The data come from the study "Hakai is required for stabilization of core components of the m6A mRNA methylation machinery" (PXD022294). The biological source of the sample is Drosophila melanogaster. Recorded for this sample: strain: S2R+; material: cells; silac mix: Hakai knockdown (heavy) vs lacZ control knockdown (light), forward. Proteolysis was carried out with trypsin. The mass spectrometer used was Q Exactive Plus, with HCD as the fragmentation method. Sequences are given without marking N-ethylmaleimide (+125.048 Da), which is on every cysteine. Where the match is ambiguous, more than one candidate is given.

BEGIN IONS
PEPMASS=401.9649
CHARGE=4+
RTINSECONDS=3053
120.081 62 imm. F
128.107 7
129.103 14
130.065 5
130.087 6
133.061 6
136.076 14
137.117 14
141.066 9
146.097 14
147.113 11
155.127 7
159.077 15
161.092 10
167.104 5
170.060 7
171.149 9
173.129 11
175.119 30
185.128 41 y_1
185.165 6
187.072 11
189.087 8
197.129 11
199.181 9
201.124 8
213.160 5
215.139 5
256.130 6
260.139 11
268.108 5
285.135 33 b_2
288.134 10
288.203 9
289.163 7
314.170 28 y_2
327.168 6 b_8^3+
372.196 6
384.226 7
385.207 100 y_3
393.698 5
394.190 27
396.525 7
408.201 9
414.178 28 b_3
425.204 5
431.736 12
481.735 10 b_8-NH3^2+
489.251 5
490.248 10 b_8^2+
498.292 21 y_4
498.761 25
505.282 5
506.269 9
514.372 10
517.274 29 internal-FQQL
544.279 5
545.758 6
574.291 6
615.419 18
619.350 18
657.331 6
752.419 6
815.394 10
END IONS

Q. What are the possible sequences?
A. {"FHEPGK[Label:13C(6)15N(2)]FQQLAER[Label:13C(6)15N(4)]": 0.99}

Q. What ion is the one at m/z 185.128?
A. What appears at m/z 185.128 is y_1, namely the last residue (R), charge 1+.

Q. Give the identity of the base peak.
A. Identity of m/z 385.207: y_3 - the last 3 residues (AER), charge 1+.

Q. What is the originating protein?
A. Precursor RNA processing 3, isoform A (Prp3, Q9VW52), residues 248 to 260.

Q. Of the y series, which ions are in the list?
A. y1, y2, y3 and y4.